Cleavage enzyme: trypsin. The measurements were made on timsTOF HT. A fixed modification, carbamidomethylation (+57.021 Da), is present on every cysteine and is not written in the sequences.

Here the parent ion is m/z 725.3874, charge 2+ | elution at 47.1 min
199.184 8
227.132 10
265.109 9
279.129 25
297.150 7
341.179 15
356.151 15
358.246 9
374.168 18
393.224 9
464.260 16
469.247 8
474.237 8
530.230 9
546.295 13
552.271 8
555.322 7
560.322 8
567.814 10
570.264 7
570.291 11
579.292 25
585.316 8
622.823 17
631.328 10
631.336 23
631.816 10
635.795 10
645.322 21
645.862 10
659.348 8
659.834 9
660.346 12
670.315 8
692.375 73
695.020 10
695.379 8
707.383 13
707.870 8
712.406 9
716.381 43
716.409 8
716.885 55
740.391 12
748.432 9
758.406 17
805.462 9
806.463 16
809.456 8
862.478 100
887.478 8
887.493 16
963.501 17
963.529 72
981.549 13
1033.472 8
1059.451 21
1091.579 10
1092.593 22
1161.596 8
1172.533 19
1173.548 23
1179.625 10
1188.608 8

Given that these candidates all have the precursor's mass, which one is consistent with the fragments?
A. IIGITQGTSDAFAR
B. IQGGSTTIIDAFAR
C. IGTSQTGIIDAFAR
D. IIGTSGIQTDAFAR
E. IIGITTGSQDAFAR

Answer: C
Per candidate, the matched b and y ions number 3 for A, 7 for B, 11 for C, 3 for D and 3 for E.

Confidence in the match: 0.99
Peak identities:
b4-H2O+	341.179
int. GTSQ	374.168
y3+	393.224
y4+	464.260
b5-H2O+	469.247
y10++	546.295
b6-H2O+	570.291
y5+	579.292
y12-H2O++	631.328
y12-NH3++	631.816
b7+	645.322
y13-H2O++	659.834
y13-NH3++	660.346
y6+	692.375
prec-H2O++	716.381
prec-NH3++	716.885
b8-H2O+	740.391
b8+	758.406
y7+	805.462
y8+	862.478
y9+	963.529
y10+	1091.579
y11-NH3+	1161.596